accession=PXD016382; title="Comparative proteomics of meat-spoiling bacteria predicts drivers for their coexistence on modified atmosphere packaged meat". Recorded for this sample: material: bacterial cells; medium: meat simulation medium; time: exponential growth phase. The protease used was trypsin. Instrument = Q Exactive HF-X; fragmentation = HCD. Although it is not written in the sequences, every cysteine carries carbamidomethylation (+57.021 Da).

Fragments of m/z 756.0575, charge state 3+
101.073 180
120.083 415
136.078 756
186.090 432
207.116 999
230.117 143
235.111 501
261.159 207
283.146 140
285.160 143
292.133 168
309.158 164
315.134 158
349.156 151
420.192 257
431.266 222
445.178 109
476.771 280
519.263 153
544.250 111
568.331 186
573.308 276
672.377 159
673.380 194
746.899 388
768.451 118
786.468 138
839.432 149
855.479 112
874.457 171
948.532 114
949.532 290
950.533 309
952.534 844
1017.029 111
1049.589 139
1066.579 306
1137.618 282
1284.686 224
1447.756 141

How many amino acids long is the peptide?
A total of 22 residues.

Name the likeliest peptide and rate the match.
AYGQVATQYFANPSSLHGLGGK
Posterior probability: 0.99
Close rivals: none

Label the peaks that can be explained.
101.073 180 imm Q
120.083 415 imm F
136.078 756 imm Y
186.090 432 none
207.116 999 a_2
230.117 143 TQ internal
235.111 501 b_2
261.159 207 y_3
283.146 140 ANP internal
285.160 143 GQV internal
292.133 168 b_3
309.158 164 none
315.134 158 none
349.156 151 YGQ internal
420.192 257 b_4
431.266 222 y_5
445.178 109 none
476.771 280 y_10^2
519.263 153 b_5
544.250 111 none
568.331 186 y_6
573.308 276 none
672.377 159 none
673.380 194 none
746.899 388 none
768.451 118 y_8
786.468 138 none
839.432 149 none
855.479 112 y_9
874.457 171 y_17^2
948.532 114 none
949.532 290 none
950.533 309 none
952.534 844 y_10
1017.029 111 none
1049.589 139 none
1066.579 306 y_11
1137.618 282 y_12
1284.686 224 y_13
1447.756 141 y_14
Another precursor seems to contribute: QGEFVYIVGPSGAGK/2 at m/z 754.90, with b_2 186.090, b_3 315.134, y_7 573.308, y_8 672.377, y_10 948.532